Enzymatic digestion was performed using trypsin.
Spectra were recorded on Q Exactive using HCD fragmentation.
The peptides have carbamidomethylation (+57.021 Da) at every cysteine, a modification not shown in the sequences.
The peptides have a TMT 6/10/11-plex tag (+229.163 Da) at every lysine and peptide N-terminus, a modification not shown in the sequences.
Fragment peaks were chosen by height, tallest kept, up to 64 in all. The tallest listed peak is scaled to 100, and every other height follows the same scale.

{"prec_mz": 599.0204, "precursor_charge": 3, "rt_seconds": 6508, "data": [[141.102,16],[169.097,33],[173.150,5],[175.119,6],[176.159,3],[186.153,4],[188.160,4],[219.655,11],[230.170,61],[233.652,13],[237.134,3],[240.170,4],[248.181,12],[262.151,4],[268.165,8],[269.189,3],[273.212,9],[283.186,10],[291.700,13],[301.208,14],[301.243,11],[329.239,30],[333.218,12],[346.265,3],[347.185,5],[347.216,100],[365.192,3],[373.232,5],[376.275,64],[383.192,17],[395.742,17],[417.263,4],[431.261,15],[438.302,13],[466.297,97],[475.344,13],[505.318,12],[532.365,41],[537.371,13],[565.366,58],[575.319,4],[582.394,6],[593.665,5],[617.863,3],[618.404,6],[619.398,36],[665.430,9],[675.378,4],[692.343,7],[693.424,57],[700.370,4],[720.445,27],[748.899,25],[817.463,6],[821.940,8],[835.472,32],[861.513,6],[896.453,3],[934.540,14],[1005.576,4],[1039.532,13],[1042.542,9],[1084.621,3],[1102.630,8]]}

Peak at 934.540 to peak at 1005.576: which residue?
They sit 71.036 apart, and that matches alanine (A) (residue mass 71.037).

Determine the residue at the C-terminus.
K (lysine).

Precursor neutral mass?
Multiplying (m/z − 1.00728) by 3 gives a neutral mass of 1794.039 Da.

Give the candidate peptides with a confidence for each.
VHVQPAVDTSGVK (firm)

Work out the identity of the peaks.
  376.275 y1
  475.344 y2
  532.365 y3
  619.398 y4
  720.445 y5
  835.472 y6
  934.540 y7
  1005.576 y8
  1102.630 y9
  329.239 b1
  466.297 b2
  233.652 b2 2+
  565.366 b3
  283.186 b3 2+
  693.424 b4
  347.216 b4 2+
  395.742 b5 2+
  861.513 b6
  431.261 b6 2+
  817.463 y6-H2O
  1084.621 y9-H2O
  301.243 a1
  438.302 a2
  537.371 a3
  665.430 a4
  141.102 internal PA-CO
  169.097 internal PA
  237.134 internal HV
  268.165 internal PAV
  365.192 internal HVQ
  383.192 internal PAVD
  230.170 cleaved tag

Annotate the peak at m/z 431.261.
Peak m/z 431.261 -> b6 2+: the first 6 residues (VHVQPA), charge 2+.